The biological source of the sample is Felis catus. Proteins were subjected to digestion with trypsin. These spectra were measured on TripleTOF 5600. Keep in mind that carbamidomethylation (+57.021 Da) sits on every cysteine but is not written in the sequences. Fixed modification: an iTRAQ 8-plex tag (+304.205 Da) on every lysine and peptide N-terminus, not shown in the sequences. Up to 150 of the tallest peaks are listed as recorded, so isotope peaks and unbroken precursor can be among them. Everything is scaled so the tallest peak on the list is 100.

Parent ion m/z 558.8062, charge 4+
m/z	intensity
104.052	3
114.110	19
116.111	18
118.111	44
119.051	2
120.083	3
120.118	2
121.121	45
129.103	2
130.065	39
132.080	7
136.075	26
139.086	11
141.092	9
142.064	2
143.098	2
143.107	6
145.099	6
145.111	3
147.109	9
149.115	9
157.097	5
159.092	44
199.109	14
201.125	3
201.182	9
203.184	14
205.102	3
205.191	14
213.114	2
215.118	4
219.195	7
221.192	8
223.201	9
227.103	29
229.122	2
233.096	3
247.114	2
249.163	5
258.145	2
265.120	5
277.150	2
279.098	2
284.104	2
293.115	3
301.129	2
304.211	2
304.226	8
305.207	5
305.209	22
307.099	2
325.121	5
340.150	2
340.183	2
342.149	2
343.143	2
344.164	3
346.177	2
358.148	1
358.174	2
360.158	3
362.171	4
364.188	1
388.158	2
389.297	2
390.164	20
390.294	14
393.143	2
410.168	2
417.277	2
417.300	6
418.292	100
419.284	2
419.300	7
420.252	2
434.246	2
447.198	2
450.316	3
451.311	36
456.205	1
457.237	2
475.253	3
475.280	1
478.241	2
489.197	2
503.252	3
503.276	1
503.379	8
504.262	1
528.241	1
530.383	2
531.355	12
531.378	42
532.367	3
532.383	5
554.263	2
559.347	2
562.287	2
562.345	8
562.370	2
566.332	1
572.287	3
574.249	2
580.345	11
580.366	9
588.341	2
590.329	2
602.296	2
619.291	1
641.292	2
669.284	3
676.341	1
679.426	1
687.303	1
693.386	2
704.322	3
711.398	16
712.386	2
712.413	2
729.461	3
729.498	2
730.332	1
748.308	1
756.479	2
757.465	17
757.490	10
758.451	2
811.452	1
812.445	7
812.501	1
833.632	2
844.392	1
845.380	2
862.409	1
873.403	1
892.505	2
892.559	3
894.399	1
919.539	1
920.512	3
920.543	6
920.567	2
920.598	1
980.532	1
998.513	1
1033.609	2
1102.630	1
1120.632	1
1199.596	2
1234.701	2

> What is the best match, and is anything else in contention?
ILPEYLSNWTMEK
How sure: 99%

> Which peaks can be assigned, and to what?
b1 at 418.29, reporter ion at 121.12, reporter ion at 118.11, imm W at 159.09, b2 at 531.38, y1 at 451.31, int(PE) at 227.10, imm Y at 136.08, whole tag at 305.21, int(PEY) at 390.16, reporter ion at 114.11, reporter ion at 116.11, b4 at 757.47, y3 at 711.40, a1 at 390.29, int(PE-CO) at 199.11, y2 at 580.37, y2-H2O at 562.35, a2 at 503.38, y4 at 812.45, b5 at 920.54, b2 13C at 532.38, int(TM) at 233.10, imm M at 104.05, int(TM-CO) at 205.10, int(PEYLSN) at 704.32, reporter ion at 120.12, int(NW) at 301.13, int(SNW) at 388.16, b6 at 1033.61, y7 at 1199.60, y3-H2O at 693.39, b8 at 1234.70, int(LPE) at 340.18, b7 at 1120.63, b7-H2O at 1102.63, y5 at 998.51

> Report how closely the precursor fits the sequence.
The calculated m/z equals 558.8103; accordingly, the error equals -7.4 ppm.